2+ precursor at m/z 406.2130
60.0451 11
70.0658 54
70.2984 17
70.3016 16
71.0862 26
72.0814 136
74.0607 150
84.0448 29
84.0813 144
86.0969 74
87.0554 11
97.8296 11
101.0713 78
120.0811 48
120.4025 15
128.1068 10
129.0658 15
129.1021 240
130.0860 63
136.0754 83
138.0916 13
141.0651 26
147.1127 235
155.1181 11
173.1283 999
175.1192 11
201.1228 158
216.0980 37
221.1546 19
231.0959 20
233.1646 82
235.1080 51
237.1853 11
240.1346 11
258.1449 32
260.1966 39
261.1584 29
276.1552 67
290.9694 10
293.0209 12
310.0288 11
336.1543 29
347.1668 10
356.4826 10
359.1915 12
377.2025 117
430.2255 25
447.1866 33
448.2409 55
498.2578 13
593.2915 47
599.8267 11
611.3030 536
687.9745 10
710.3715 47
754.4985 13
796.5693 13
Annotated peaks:
- 147.1127: y1 +K
- 276.1552: y2 +E
- 377.2025: y3 +T
- 448.2409: y4 +A
- 611.3030: y5 +Y
- 710.3715: y6 +V
- 201.1228: b2 +TV
- 129.1021: y1-H2O
- 130.0860: y1-NH3
- 258.1449: y2-H2O
- 359.1915: y3-H2O
- 430.2255: y4-H2O
- 593.2915: y5-H2O
- 74.0607: a1
- 173.1283: a2
- 231.0959: internal-TE
- 235.1080: internal-YA
- 336.1543: internal-YAT
- 72.0814: imm V
- 84.0448: imm E-H2O
- 84.0813: imm K-NH3
- 136.0754: imm Y
Leading candidate: TVYATEK
P(correct): 99%
Mods: none | Formula: C36H58N8O13 | Calculated mass: 810.4123 Da | Matched intensity: 80% | Backbone bonds with an ion: 6 of 6 | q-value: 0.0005 | Precursor neutral mass: 810.411 Da

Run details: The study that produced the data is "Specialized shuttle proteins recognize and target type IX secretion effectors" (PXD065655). The analysed material came from Flavobacterium johnsoniae. Recorded for this sample: strain: CJ1827 (streptomycin-resistant derivative of ATCC 17061); material: cell lysate; medium: Casitone Yeast Extract (CYE); extract: anti-GFP co-immunoprecipitation after DSSO cross-linking. Protein digestion was performed with trypsin. Tandem mass spectra were obtained on Q Exactive Plus. Fragments with a clear isotope pattern were recalculated as singly charged ions.